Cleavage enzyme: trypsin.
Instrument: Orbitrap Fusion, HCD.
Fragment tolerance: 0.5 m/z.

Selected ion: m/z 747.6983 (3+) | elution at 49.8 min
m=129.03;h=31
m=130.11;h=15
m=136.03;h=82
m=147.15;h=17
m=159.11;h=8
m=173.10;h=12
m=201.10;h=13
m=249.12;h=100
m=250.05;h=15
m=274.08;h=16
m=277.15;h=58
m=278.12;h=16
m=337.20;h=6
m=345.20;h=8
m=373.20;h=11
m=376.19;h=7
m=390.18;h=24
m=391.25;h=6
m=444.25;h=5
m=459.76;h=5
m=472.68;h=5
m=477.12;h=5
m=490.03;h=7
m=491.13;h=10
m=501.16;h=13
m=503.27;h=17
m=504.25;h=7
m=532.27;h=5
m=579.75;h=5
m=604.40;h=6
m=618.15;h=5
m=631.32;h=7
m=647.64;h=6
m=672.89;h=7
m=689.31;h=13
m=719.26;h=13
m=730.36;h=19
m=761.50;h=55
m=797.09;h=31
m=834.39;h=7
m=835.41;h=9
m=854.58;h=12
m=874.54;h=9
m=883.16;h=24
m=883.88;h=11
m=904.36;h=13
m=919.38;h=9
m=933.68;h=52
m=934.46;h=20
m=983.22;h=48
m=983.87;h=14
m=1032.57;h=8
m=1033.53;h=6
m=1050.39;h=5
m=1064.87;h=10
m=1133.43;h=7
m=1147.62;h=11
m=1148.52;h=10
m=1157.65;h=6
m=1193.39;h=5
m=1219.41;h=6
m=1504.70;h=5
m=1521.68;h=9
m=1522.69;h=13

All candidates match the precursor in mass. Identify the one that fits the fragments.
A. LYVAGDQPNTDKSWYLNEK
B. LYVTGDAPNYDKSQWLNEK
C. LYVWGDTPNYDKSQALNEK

(B)
The number of matched b and y ions is 9 for A, 19 for B and 12 for C.

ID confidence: 99%
Peak identities:
249.12 → a_2
136.03 → Imm-Y
277.15 → b_2
761.50 → y_12^2+
933.68 → y_16^2+
983.22 → y_17^2+
797.09 → y_13^2+
129.03 → y_1-H2O
883.16 → y_15^2+
390.18 → y_3
147.15 → y_1
503.27 → y_4
983.87 → b_17^2+
904.36 → y_7
689.31 → y_5
854.58 → y_14^2+
1147.62 → y_9
373.20 → y_3-NH3
1148.52 → y_9 isotope
1064.87 → y_18^2+
1521.68 → y_12
1032.57 → y_8
159.11 → Imm-W
345.20 → y_5^2+
376.19 → b_3
504.25 → y_4 isotope
631.32 → b_6-H2O
391.25 → y_3 isotope
1033.53 → y_8 isotope
1504.70 → y_12-NH3
477.12 → b_4